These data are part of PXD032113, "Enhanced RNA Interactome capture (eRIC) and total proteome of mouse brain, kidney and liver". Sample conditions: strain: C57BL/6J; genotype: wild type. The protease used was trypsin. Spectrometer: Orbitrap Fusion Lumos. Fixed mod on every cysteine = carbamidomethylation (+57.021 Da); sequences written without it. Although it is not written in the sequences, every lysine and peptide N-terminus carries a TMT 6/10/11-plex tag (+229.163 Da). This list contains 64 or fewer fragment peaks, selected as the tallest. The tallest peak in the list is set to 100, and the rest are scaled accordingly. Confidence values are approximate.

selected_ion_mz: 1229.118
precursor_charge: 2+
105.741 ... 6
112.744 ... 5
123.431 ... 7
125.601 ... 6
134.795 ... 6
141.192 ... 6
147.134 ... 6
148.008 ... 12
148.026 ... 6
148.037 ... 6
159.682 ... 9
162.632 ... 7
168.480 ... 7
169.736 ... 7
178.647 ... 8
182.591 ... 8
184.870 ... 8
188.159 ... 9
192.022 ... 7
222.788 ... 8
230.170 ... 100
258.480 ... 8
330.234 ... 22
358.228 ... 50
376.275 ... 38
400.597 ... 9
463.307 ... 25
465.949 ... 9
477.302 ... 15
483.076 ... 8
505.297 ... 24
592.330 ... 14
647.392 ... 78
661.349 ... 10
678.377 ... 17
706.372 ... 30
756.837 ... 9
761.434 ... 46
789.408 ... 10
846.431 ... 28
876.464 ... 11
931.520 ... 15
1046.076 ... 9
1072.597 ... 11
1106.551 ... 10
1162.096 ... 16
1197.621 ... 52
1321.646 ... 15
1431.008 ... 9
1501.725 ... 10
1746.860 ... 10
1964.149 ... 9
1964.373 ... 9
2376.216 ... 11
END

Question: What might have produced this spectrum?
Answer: QFSNM[Oxidation]GLLSQTEDNPSSK
Conf.: 0.99
Alternatives: none

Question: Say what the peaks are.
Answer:
230.170: cleaved tag
330.234: a1
358.228: b1
376.275: y1
463.307: y2
477.302: a2
505.297: b2
592.330: b3
647.392: y4
678.377: a4
706.372: b4
761.434: y5
789.408: b5-CH4SO
846.431: b6-CH4SO
876.464: y6
1072.597: b8-CH4SO
1106.551: y8
1321.646: y10

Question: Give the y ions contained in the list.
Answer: y1, y2, y4, y5, y6, y8 and y10.

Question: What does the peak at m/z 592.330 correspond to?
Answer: The m/z 592.330 peak is b3, meaning the first 3 residues (QFS), charge 1+.

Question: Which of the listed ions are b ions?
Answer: b1, b2, b3 and b4.